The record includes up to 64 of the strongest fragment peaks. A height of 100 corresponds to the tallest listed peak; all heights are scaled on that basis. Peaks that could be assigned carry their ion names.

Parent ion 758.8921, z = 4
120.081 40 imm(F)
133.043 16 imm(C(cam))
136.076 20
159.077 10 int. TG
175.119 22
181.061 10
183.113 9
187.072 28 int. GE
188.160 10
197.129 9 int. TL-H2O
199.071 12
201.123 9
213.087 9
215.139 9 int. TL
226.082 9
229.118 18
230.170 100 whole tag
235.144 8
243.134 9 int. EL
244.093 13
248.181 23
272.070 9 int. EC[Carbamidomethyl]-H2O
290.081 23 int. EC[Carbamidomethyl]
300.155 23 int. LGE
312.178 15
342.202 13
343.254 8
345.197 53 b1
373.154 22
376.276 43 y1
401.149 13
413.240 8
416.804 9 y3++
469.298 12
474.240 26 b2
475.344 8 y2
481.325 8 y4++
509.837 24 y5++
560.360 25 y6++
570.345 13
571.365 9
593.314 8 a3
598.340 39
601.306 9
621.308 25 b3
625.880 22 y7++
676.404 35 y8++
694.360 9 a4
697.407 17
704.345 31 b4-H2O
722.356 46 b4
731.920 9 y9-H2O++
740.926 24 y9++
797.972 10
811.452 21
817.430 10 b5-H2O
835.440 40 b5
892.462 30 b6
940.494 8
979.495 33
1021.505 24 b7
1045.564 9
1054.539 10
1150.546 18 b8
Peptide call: [TMT6plex]-N[Deamidated]EFTLGEEC[Carbamidomethyl]ELETMTGEK[TMT6plex]VK[TMT6plex]
Conf.: 0.99
Monoisotopic mass: 3031.5338 Da
Precursor mass error: +1.8 ppm
Backbone bonds with an ion: 17 of 19
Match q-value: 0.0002
Protein: Fatty acid-binding protein, liver (Fabp1, P12710)
Organism: Mus musculus
Residues the ladder does not order: C9-L11

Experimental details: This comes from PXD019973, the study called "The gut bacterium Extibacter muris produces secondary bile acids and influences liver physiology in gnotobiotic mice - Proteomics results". The sample is from Mus musculus. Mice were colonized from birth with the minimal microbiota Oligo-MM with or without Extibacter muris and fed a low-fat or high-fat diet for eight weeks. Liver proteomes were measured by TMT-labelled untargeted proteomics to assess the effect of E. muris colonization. Conditions of this sample: material: liver. The sample was digested using trypsin. Acquisition instrument: Q Exactive HF.